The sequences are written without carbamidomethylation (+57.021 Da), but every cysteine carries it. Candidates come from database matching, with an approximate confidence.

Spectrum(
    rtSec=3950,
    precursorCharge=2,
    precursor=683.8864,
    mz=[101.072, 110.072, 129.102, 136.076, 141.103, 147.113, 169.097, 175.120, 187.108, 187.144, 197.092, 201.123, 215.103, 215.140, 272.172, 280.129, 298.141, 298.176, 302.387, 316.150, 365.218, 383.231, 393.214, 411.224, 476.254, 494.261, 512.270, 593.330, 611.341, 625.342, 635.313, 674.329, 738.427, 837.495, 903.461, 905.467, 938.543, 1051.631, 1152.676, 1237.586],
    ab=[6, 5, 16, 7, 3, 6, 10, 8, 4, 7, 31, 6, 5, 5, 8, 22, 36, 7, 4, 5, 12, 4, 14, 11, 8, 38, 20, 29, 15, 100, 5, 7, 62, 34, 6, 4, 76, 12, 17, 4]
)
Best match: (+42.01)-TATITVLPQQPR
Reliability: 99%
Calculated monoisotopic mass: 1365.7616 Da
Precursor mass error: -2.5 ppm
Bonds covered: 8 of 11
Protein match: Tyrosine-protein kinase receptor UFO (AXL, P30530)
Location: 218-229
Measured neutral mass: 1365.758 Da
Labelled peaks: {"y1": 175.12, "y2": 272.17, "y5": 625.34, "y6": 738.43, "y7": 837.50, "y8": 938.54, "y9": 1051.63, "y10": 1152.68, "b2": 215.10, "b3": 316.15, "b2-H2O": 197.09, "b3-H2O": 298.14, "b4-H2O": 411.22, "b5-H2O": 512.27, "b6-H2O": 611.34, "a2": 187.11, "TI-CO internal": 187.14, "TV internal": 201.12, "TI internal": 215.14, "imm. Q": 101.07}

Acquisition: Organism: Homo sapiens. The sample: material: cultured breast cancer cells. For digestion, trypsin was used. Fragmented using HCD.